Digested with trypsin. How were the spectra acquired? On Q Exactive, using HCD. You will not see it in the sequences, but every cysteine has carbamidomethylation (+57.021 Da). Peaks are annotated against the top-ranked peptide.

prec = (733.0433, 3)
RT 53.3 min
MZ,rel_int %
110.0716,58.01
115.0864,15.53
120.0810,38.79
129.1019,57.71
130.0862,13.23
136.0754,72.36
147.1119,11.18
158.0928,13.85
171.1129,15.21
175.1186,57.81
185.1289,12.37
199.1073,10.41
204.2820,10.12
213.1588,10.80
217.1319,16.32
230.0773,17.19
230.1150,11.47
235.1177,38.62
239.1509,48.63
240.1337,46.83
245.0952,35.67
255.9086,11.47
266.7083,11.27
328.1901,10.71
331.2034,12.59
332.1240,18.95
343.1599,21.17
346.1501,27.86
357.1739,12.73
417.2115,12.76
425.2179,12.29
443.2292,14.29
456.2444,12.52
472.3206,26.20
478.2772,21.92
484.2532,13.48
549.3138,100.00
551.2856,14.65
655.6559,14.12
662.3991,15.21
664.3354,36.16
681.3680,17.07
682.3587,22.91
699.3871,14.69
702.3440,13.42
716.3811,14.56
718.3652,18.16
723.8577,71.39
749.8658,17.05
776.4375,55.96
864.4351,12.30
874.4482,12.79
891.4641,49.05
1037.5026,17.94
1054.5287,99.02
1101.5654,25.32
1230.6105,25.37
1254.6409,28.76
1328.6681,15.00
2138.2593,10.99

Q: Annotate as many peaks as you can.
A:
175.1186,y1+ +R
331.2034,y3+ +GV
478.2772,y4+ +F
549.3138,y5+ +A
662.3991,y6+ +I
776.4375,y7+ +N
891.4641,y8+ +D
1054.5287,y9+ +Y
1254.6409,y11+ +SI
749.8658,y13++ +PM(+15.99)
699.3871,b6+
158.0928,y1-NH3+
874.4482,y8-NH3+
1037.5026,y9-NH3+
239.1509,b2-H2O+
240.1337,b2-NH3+
120.0810,b2-H2O++
681.3680,b6-H2O+
682.3587,b6-NH3+
702.3440,b12-H2O++
171.1129,internal PT-CO
185.1289,internal IA
199.1073,internal PT
230.0773,internal DN
245.0952,internal PM(+15.99)
332.1240,internal PM(+15.99)S
343.1599,internal DNI
443.2292,internal PTPF
136.0754,imm(Y)

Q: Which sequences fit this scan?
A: QKPTPFPM(+15.99)SIYDNIAFGVR
Conf.: highly likely
Also possible: none

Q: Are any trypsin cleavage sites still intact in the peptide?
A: Count: 0.

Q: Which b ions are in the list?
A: b6.